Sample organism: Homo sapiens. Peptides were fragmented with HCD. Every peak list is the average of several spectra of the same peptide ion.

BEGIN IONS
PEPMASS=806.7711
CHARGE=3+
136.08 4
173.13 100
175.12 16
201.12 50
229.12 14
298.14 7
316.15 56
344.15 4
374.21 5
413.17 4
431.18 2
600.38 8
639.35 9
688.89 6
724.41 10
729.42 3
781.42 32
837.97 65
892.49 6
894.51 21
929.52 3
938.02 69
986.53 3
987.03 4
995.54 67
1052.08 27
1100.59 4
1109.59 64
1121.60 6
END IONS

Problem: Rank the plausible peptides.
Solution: SLDLDSIINAVRTQYELIAQR
How sure: high

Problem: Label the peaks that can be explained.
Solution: 175.12 (y(1)+), 374.21 (y(3)+), 600.38 (y(5)+), 729.42 (y(6)+), 892.49 (y(7)+), 1121.60 (y(9)+), 639.35 (y(10)++), 688.89 (y(11)++), 724.41 (y(12)++), 781.42 (y(13)++), 837.97 (y(14)++), 894.51 (y(15)++), 938.02 (y(16)++), 995.54 (y(17)++), 1052.08 (y(18)++), 1109.59 (y(19)++), 201.12 (b(2)+), 316.15 (b(3)+), 986.53 (y(17)-H2O++), 987.03 (y(17)-NH3++), 1100.59 (y(19)-H2O++), 298.14 (b(3)-H2O+), 173.13 (a(2)+), 229.12 (internal LD), 344.15 (internal DLD), 431.18 (internal DLDS), 136.08 (Imm-Y)

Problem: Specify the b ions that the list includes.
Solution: b2 and b3.

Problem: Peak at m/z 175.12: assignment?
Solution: You are looking at y(1)+ at m/z 175.12, which corresponds to the last residue (R), charge 1+.

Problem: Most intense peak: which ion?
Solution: The peak at m/z 173.13 is the ion a(2)+, which here means the first 2 residues (SL), charge 1+, minus CO.